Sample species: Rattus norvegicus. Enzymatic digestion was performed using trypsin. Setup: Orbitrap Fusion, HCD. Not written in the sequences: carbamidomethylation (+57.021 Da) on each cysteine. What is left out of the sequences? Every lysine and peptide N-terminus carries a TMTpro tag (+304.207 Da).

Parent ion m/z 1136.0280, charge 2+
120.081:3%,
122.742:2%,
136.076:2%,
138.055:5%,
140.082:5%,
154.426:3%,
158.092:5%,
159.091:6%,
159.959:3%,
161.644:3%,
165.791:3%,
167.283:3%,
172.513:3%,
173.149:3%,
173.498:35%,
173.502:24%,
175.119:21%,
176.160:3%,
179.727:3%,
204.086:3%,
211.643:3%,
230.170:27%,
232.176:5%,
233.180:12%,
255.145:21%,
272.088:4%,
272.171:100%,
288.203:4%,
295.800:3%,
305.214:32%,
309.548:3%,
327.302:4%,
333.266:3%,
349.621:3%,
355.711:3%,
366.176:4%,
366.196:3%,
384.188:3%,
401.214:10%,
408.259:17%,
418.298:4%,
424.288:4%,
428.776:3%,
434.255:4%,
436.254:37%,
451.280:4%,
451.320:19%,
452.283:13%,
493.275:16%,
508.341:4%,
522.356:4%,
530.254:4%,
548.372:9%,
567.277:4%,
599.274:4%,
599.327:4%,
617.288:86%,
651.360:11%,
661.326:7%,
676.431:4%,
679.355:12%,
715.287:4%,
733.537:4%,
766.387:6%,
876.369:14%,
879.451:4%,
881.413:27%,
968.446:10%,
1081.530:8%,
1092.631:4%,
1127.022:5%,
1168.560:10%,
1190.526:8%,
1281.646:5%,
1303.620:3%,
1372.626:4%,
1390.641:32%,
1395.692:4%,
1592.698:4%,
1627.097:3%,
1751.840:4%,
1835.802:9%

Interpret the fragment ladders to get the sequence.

The precursor ion at m/z 1136.0280 carries charge 2+, so its neutral mass is 2270.041 Da.

y fragments, read from the C-terminus, starting with one water and one proton (19.018):
y1 175.119: +156.101 = R
y2 272.171: +97.052 = P
y3 401.214: +129.043 = E
y4 530.254: +129.040 = E
y5 617.288: +87.034 = S
y? 876.369: +259.081 = a gap that could be C(+57.02) + V, or M + Q
y? 1190.526: +314.157 = a gap that could be Q + W
y? 1303.620: +113.094 = L/I
y? 1390.641: +87.021 = S
y? 1592.698: +202.057 = a gap that could be D + S
y? 1835.802: +243.104 = a gap that could be D + Q, or E + N, or G + W
Gap from the last y ion to MH+: 435.25 = M with the terminal +304.21

b-ion ladder, read starting at the N-terminus, from a single proton (1.007):
b1 436.254: +435.247 = M with the terminal +304.21
b2 493.275: +57.021 = G
b3 679.355: +186.080 = W
b4 766.387: +87.032 = S
b5 881.413: +115.026 = D
b6 968.446: +87.033 = S
b7 1081.530: +113.084 = L/I
b8 1168.560: +87.030 = S
b9 1281.646: +113.086 = L/I
b10 1395.692: +114.046 = N

Putting the steps together: MGWSDSLSLN(259.081 Da)SEEPR. This is not a full sequence. Each L may be isoleucine.

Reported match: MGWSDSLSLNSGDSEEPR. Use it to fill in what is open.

259.081: SGD, 259.080 by calculation
Calculated mass 2270.045 Da; observed 2270.041 Da.

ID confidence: 0.99
Assigned peaks: y1-NH3 158.09 | Imm-W 159.09 | y1 175.12 | y2-NH3 255.15 | y2 272.17 | tag ion 305.21 | y3-NH3 384.19 | y3 401.21 | a1 408.26 | b1 436.25 | b2 493.28 | y4 530.25 | y5-H2O 599.27 | y5 617.29 | a3 651.36 | b3 679.36 | y6-NH3 715.29 | b4 766.39 | y8 876.37 | b5 881.41 | b6 968.45 | b7 1081.53 | precursor-H2O++ 1127.02 | b8 1168.56 | y11 1190.53 | b9 1281.65 | y12 1303.62 | y13-H2O 1372.63 | y13 1390.64 | b10 1395.69 | y15 1592.70 | y17 1835.80